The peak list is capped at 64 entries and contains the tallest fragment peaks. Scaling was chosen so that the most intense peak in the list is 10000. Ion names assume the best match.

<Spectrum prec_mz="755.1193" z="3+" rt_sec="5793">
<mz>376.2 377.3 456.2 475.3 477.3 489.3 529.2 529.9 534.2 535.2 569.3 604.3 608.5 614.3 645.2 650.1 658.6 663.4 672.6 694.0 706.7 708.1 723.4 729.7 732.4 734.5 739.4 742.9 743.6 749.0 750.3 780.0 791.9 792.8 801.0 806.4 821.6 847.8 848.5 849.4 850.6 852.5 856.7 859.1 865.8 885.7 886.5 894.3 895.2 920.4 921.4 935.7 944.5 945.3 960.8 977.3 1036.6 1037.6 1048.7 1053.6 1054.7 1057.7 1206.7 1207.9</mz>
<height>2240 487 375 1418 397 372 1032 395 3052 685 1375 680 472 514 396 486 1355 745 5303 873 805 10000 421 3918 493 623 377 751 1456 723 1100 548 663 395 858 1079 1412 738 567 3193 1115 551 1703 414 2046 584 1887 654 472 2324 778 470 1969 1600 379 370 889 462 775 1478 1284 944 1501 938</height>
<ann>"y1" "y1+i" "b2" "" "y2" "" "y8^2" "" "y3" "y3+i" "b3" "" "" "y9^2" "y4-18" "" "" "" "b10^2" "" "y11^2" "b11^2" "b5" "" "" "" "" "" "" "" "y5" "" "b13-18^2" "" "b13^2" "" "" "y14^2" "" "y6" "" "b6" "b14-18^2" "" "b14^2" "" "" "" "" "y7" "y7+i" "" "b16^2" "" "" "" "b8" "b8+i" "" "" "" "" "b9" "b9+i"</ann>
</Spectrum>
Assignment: [+229.1629]-LLLPGELAK[+42.0106]HAVSEGTK[+229.1629]
Conf.: 99%
Mods: a TMT 6/10/11-plex tag on the N-terminus, acetylation on K9 and a TMT 6/10/11-plex tag on K17
Elemental formula: C97[13C]8H177N23[15N]2O29
Calculated mass: 2262.3353 Da
Intensity explained: 60%
Observed mass: 2262.336 Da
Order not shown by the fragments: L1-L2, P4-G5, L7-A8

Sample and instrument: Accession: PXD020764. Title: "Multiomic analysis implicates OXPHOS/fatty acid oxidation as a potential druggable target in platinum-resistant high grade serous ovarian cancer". Sample from Homo sapiens. Sample details: material: cells; health: high grade serous ovarian cancer; extract: acetyl-lysine peptide enrichment (acetylome); multiplexed conditions: cell line pairs (platinum-sensitive and resistant), carboplatin 8 h, 24 h or vehicle, plus bridge channel. Digest: trypsin. Precursors were fragmented using CID; instrument: Orbitrap Fusion. The fragment scans are low resolution (about ±0.5 m/z).